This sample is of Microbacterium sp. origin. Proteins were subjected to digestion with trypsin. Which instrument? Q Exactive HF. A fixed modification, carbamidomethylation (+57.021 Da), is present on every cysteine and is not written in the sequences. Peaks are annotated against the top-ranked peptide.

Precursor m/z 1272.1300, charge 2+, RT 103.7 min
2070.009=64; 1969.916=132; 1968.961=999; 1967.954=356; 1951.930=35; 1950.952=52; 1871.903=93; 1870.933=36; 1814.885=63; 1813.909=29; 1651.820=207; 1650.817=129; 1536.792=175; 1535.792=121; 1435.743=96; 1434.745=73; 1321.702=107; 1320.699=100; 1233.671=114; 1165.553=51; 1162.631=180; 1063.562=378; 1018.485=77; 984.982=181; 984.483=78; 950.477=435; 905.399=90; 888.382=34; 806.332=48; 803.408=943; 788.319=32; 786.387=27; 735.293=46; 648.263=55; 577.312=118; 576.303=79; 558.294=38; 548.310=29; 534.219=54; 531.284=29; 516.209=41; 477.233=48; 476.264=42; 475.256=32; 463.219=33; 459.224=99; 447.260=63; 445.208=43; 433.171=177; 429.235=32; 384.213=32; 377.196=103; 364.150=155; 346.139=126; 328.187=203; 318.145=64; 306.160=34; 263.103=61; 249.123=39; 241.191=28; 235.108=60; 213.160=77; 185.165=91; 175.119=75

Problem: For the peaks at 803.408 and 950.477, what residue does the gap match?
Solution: gap=147.069; residue=phenylalanine (F); residue mass=147.068

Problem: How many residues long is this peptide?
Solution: Residues: 23.

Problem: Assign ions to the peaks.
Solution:
175.119,y1
306.160,y2
377.196,y3
476.264,y4
577.312,y5
803.408,y7
950.477,y8
1063.562,y9
1162.631,y10
1233.671,y11
1320.699,y12
1434.745,y13
1535.792,y14
1650.817,y15
1967.954,y18
984.483,y18^2
213.160,b2
328.187,b3
475.256,b4
576.303,b5
786.387,y7-NH3
558.294,b5-H2O
185.165,a2
447.260,a4
548.310,a5
235.108,int DF-CO
249.123,int FT
263.103,int DF
318.145,int PGY
346.139,int DFT-H2O
364.150,int DFT
433.171,int PGYD
463.219,int VDFT
534.219,int PGYDT
648.263,int PGYDTN
984.982,y18^2 iso1
1321.702,y12 iso1
1435.743,y13 iso1
1536.792,y14 iso1
1651.820,y15 iso1

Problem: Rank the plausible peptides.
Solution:
1) LVDFTPGYDTNSAVLFPETVAMR - 0.99